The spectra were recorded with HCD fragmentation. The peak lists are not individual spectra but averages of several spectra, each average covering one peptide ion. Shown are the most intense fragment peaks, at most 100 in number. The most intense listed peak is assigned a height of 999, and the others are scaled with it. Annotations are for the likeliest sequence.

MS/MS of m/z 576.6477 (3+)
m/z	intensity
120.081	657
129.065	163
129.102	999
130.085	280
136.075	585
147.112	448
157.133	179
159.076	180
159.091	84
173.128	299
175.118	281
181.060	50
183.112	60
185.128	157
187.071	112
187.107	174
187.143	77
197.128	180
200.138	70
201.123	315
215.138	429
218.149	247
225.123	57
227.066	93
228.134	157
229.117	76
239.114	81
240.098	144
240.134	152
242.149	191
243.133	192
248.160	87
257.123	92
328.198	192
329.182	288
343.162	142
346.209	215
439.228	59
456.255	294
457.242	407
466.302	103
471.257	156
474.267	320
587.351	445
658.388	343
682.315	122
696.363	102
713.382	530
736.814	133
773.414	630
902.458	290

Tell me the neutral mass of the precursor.
Using (m/z − 1.00728) × 3, the mass is 1726.921 Da.

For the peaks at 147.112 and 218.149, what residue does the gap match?
Spacing 71.037 -> alanine (A), residue mass 71.037.

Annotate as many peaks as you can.
y1-18 at 129.102, y1-17 at 130.085, y1 at 147.112, internal-AL-28 at 157.133, internal-DA-28 at 159.076, internal-AL at 185.128, internal-DA at 187.071, y2-18 at 200.138, y2-17 at 201.123, internal-LE-28 at 215.138, y2 at 218.149, internal-LE-18 at 225.123, internal-LN at 228.134, internal-DL at 229.117, internal-LQ at 242.149, internal-LE at 243.133, internal-QQ at 257.123, y3-18 at 328.198, y3-17 at 329.182, internal-LND at 343.162, y3 at 346.209, y4-18 at 456.255, y4-17 at 457.242, internal-KLND at 471.257, y4 at 474.267, y5 at 587.351, y6 at 658.388, b6-17 at 696.363, y7 at 773.414, y8 at 902.458

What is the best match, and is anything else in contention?
KNKLNDLEDALQQAK
Match probability: 0.99

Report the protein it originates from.
Keratin, type II cytoskeletal 1 (KRT1, P04264), residues 441 to 455.

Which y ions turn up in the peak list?
y1, y2, y3, y4, y5, y6, y7 and y8.